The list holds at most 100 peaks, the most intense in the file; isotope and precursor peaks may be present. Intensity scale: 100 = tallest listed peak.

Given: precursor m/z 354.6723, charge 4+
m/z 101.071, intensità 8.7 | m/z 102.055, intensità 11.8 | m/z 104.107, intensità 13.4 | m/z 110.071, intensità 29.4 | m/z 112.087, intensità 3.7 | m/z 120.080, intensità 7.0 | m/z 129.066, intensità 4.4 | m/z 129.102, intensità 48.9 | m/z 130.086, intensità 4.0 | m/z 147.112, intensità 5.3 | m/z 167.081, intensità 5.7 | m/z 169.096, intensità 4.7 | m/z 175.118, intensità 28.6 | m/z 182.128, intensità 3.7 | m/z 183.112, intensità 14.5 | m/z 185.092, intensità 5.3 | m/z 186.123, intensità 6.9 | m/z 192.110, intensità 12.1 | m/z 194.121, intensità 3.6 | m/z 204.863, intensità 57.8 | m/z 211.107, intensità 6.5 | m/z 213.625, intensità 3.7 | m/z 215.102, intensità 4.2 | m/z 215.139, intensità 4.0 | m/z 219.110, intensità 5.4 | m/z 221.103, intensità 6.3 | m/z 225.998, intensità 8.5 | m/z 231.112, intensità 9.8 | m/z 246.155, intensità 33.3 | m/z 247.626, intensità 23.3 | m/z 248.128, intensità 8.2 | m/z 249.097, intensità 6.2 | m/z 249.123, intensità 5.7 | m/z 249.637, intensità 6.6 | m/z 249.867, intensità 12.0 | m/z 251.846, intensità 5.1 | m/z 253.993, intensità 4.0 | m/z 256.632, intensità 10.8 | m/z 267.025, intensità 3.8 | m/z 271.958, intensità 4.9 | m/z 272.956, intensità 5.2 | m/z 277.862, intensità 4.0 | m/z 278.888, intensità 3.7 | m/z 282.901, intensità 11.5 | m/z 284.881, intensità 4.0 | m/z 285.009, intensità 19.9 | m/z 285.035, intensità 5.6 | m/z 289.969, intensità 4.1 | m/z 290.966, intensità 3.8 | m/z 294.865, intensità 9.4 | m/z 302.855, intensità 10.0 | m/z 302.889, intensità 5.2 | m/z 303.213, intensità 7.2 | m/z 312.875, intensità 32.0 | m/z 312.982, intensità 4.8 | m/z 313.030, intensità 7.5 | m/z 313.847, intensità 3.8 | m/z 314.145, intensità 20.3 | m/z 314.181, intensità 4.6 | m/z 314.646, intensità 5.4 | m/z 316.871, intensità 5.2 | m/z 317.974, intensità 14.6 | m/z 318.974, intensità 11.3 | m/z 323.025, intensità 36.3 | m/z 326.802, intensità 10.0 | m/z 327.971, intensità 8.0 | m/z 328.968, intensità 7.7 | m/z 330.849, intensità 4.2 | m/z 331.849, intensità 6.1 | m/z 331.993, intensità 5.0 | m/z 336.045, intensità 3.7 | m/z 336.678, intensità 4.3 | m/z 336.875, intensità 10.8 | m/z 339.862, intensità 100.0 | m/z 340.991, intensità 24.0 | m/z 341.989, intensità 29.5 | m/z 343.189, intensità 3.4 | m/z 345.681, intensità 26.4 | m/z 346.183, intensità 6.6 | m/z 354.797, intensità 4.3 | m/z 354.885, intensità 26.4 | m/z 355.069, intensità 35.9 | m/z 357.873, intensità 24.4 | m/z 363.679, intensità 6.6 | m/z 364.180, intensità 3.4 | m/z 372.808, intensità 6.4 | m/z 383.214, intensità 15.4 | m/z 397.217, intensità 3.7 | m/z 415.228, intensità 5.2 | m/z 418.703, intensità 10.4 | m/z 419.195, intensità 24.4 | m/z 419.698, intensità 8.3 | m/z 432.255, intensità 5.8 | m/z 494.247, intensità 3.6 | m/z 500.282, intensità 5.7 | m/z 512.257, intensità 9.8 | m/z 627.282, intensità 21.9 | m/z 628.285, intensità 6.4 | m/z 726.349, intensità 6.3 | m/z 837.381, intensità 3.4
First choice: GKQTM[Oxidation]QVDEHAR
Est. probability: 0.99
Also possible: -
Monoisotopic mass: 1414.6623 Da
Error: -1.6 ppm
Bond coverage: 9 of 11
Observed mass: 1414.660 Da
Order not shown by the fragments: G1-K2, M5-Q6
Fragment assignments:
mz,ion
175.118,y1 +R
246.155,y2 +A
383.214,y3 +H
192.110,y3 2+
512.257,y4 +E
256.632,y4 2+
627.282,y5 +D
314.145,y5 2+
726.349,y6 +V
363.679,y6 2+
186.123,b2 +GK
314.181,b3 +Q
415.228,b4 +T
494.247,y4-H2O
247.626,y4-H2O 2+
837.381,y7-NH3
418.703,y7-H2O 2+
419.195,y7-NH3 2+
169.096,b2-NH3
397.217,b4-H2O
101.071,Imm-Q
102.055,Imm-E
110.071,Imm-H
112.087,Imm-R-NH3
248.128,y4-H2O 2+ isotope
314.646,y5 2+ isotope
364.180,y6 2+ isotope
419.698,y7-NH3 2+ isotope
628.285,y5 isotope

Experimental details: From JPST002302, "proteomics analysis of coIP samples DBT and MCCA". The biological material was derived from Mus musculus. Recorded for this sample: treatment: anti-MCCA antibody pull-down. Protease used: trypsin. Data were collected with HCD fragmentation on Q Exactive.